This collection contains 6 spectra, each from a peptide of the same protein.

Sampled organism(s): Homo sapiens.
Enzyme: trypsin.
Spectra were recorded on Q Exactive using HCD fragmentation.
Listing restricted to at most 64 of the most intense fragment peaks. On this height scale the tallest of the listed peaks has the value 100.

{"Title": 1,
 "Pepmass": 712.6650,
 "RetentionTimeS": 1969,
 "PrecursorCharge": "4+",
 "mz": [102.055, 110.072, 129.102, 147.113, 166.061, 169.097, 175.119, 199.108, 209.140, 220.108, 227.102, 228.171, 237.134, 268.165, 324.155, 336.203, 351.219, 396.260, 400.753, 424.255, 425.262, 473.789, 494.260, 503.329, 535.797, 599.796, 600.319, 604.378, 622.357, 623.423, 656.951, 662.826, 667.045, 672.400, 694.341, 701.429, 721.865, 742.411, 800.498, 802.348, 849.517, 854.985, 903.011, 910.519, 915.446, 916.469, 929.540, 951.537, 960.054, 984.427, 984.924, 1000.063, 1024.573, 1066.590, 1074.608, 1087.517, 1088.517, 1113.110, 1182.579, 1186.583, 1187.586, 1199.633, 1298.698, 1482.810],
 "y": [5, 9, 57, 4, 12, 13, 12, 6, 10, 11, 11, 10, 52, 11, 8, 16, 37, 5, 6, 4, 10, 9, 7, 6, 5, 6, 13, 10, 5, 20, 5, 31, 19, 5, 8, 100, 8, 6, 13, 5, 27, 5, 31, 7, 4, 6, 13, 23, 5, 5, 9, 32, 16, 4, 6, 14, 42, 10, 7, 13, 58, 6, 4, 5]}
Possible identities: {"VKKPAVPEPPPPKPVEEVEVPTVTKR": "99%"}
What each peak is: 701.429 is y6 | 351.219 is y6^2 | 1000.063 is y18^2 | 903.011 is y16^2 | 849.517 is b8 | 951.537 is y17^2 | 623.423 is b6 | 667.045 is y18^3 | 1024.573 is b19^2 | 929.540 is y8 | 800.498 is y7 | 169.097 is int(PA) | 175.119 is y1 | 268.165 is int(PAV) | 227.102 is int(PE) | 1113.110 is y20^2 | 604.378 is y5 | 228.171 is b2 | 425.262 is b8^2 | 473.789 is b9^2 | 324.155 is int(PEP) | 910.519 is b17^2 | 494.260 is int(PAVPE) | 742.411 is y20^3 | 199.108 is int(PT) | 503.329 is y4 | 400.753 is y7^2 | 102.055 is immonium E | 396.260 is int(KPAV) | 1482.810 is y13 | 960.054 is b18^2

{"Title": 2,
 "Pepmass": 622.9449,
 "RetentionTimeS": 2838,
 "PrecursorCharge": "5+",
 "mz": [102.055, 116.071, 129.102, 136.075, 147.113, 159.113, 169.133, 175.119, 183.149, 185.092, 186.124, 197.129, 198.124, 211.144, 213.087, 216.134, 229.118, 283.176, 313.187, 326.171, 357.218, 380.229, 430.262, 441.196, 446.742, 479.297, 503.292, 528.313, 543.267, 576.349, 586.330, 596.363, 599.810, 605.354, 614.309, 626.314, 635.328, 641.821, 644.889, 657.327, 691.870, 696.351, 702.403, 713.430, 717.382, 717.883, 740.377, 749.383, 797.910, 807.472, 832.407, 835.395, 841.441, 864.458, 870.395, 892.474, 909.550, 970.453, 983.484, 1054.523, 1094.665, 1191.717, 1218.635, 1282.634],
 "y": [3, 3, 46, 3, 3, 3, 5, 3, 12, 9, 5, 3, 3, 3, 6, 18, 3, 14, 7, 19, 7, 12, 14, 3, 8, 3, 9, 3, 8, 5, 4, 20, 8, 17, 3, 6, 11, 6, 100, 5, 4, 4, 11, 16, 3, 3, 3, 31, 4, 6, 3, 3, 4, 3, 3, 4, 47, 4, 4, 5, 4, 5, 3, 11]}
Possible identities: {"SKPSKPSEPM[Oxidation]LALDPIDPPGKPVPLNITR": "99%"}
What each peak is: 644.889 is y12^2 | 909.550 is y8 | 749.383 is b14^2 | 596.363 is y11^2 | 326.171 is int(LDP) | 216.134 is b2 | 713.430 is y6 | 283.176 is int(PGK) | 430.262 is y12^3 | 183.149 is int(PI-CO) | 380.229 is int(PPGK) | 702.403 is y13^2 | 635.328 is b12^2 | 185.092 is int(PS) | 503.292 is y4 | 599.810 is b11^2 | 543.267 is b10^2 | 313.187 is b3 | 357.218 is y6^2 | 626.314 is int(PSKPSE) | 807.472 is y15^2 | 213.087 is int(DP) | 1191.717 is y11 | 657.327 is int(PM[Oxidation]LALD) | 169.133 is int(PV-CO) | 576.349 is int(PPGKPV) | 186.124 is y3-H2O^2 | 841.441 is b8 | 797.910 is b15^2 | 1094.665 is y10 | 691.870 is b13^2 | 197.129 is int(PV) | 441.196 is int(DPID) | 211.144 is int(PI) | 528.313 is b5 | 740.377 is b14-H2O^2 | 175.119 is y1 | 102.055 is immonium E | 229.118 is int(LD) | 198.124 is b2-H2O | 479.297 is int(PGKPV)

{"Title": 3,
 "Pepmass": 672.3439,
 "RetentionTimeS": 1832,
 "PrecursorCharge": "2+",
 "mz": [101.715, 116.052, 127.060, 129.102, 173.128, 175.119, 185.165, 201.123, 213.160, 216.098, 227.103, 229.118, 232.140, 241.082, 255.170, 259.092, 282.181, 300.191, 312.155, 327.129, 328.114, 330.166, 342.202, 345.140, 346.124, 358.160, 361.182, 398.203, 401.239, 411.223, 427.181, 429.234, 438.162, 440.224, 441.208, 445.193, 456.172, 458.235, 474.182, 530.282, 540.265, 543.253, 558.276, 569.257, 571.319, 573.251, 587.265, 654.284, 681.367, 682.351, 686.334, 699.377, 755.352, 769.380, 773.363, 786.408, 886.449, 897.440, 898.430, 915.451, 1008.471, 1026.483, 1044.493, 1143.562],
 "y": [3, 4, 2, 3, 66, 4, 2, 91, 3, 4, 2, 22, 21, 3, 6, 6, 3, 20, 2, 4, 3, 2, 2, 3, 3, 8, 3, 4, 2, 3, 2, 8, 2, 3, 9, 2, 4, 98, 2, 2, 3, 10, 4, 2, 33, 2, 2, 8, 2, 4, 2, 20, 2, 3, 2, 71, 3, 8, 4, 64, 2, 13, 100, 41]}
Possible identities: {"SLVEESQLPEGR": "99%"}
What each peak is: 1044.493 is y9 | 458.235 is y4 | 201.123 is b2 | 786.408 is y7 | 173.128 is a2 | 915.451 is y8 | 1143.562 is y10 | 571.319 is y5 | 229.118 is int(VE) | 232.140 is y2 | 699.377 is y6 | 300.191 is b3 | 1026.483 is y9-H2O | 441.208 is y4-NH3 | 429.234 is b4 | 358.160 is int(VEE) | 897.440 is y8-H2O | 259.092 is int(EE) | 175.119 is y1 | 682.351 is y6-NH3 | 558.276 is b5 | 327.129 is int(ESQ-H2O) | 898.430 is y8-NH3 | 216.098 is int(SQ) | 361.182 is y3 | 346.124 is int(EES) | 345.140 is int(ESQ) | 411.223 is b4-H2O | 282.181 is b3-H2O | 886.449 is b8 | 769.380 is y7-NH3 | 328.114 is int(EES-H2O) | 440.224 is y4-H2O | 241.082 is int(EE-H2O) | 540.265 is b5-H2O | 213.160 is int(LV) | 445.193 is int(VEES) | 401.239 is a4 | 755.352 is b7-H2O | 474.182 is int(EESQ) | 185.165 is int(LV-CO) | 681.367 is y6-H2O | 773.363 is b7 | 227.103 is int(PE) | 530.282 is a5 | 342.202 is int(LVE)

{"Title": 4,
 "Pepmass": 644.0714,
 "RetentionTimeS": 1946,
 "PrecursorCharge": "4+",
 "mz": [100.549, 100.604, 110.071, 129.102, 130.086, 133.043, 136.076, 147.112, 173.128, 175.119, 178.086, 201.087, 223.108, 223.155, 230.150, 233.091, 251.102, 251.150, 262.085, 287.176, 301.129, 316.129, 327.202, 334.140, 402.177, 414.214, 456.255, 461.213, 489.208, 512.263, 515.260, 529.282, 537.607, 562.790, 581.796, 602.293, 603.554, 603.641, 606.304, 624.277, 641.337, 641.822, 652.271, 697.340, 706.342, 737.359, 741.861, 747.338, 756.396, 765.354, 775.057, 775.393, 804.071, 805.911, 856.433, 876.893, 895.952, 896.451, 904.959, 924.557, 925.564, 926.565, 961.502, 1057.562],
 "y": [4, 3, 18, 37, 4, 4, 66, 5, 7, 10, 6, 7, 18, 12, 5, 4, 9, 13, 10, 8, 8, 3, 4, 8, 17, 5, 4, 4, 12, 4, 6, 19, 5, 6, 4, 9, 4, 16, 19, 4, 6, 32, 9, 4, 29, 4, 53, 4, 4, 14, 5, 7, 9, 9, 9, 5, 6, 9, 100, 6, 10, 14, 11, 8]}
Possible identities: {"YSTYHIPTKAEASTSYAELRER": "99%"}
What each peak is: 904.959 is y16^2 | 136.076 is immonium Y | 741.861 is y13^2 | 641.822 is y11^2 | 706.342 is y12^2 | 606.304 is y10^2 | 223.108 is a2 | 110.071 is immonium H | 402.177 is int(TYH) | 603.641 is y16^3 | 765.354 is b6 | 251.150 is int(HI) | 489.208 is int(STYH) | 223.155 is int(HI-CO) | 961.502 is y17^2 | 175.119 is y1 | 856.433 is y15^2 | 896.451 is y16-NH3^2 | 805.911 is y14^2 | 804.071 is y21^3 | 652.271 is b5 | 251.102 is b2 | 334.140 is b3-H2O | 301.129 is int(YH) | 287.176 is y4^2 | 775.393 is y20^3 M+1 | 201.087 is int(AE) | 641.337 is y17^3 | 895.952 is y16-H2O^2 | 515.260 is int(TYHI) | 562.790 is y9^2 | 414.214 is int(YHI) | 230.150 is int(TK) | 537.607 is y14^3 | 775.057 is y20^3 | 327.202 is int(PTK) | 624.277 is a5 | 737.359 is a6 | 756.396 is y6-NH3 | 697.340 is y12-H2O^2 | 747.338 is b6-H2O | 581.796 is b10^2 | 512.263 is y8^2 | 233.091 is b2-H2O

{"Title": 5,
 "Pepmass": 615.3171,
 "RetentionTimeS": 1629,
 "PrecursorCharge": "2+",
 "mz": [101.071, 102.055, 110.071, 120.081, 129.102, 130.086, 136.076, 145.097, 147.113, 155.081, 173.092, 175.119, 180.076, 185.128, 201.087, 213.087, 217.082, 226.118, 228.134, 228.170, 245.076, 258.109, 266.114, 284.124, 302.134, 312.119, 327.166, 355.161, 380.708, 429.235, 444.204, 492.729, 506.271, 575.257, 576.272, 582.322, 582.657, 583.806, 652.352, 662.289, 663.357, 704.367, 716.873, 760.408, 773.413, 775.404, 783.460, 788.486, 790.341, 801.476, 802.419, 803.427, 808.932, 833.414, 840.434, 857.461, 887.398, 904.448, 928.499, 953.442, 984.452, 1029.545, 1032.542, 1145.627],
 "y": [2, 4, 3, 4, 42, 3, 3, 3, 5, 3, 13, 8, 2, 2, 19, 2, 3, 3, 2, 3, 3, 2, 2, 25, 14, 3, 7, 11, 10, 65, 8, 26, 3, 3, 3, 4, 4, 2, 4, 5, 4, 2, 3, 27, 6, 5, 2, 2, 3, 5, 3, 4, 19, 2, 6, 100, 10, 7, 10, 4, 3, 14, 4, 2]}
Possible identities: {"AETAPPNFVQR": "99%"}
What each peak is: 857.461 is y7 | 429.235 is y7^2 | 760.408 is y6 | 284.124 is b3-H2O | 201.087 is b2 | 302.134 is b3 | 1029.545 is y9 | 173.092 is a2 | 355.161 is b4-H2O | 380.708 is y6^2 | 928.499 is y8 | 175.119 is y1 | 840.434 is y7-NH3 | 102.055 is immonium E | 663.357 is y5 | 120.081 is immonium F | 506.271 is y9-H2O^2 | 228.134 is int(VQ) | 101.071 is immonium Q

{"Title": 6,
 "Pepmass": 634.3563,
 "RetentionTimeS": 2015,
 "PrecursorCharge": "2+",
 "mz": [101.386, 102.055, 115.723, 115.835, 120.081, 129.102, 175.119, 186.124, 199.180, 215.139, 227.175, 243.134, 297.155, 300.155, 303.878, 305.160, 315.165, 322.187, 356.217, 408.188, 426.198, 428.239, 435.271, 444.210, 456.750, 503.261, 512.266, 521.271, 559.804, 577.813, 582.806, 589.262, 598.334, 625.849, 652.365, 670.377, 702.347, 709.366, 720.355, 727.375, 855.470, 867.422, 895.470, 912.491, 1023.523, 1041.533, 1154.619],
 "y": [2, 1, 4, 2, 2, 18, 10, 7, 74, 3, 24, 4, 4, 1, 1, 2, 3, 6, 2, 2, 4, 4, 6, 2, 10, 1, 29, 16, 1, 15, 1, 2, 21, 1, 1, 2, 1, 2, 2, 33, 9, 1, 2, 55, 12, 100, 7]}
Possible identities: {"LIEGKEYLFR": "99%"}
What each peak is: 1041.533 is y8 | 199.180 is a2 | 912.491 is y7 | 727.375 is y5 | 512.266 is y8-H2O^2 | 227.175 is b2 | 598.334 is y4 | 521.271 is y8^2 | 577.813 is y9^2 | 1023.523 is y8-H2O | 175.119 is y1 | 456.750 is y7^2 | 855.470 is y6 | 1154.619 is y9 | 186.124 is int(GK) | 435.271 is y3 | 322.187 is y2 | 243.134 is int(IE) | 428.239 is y6^2 | 297.155 is int(EGK-H2O) | 215.139 is int(IE-CO) | 315.165 is int(EGK) | 709.366 is y5-H2O | 356.217 is b3 | 120.081 is immonium F | 895.470 is y7-NH3 | 670.377 is b6 | 444.210 is int(EGKE) | 305.160 is y2-NH3 | 652.365 is b6-H2O | 300.155 is int(IEG) | 102.055 is immonium E

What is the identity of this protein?
Titin (TTN, Q8WZ42).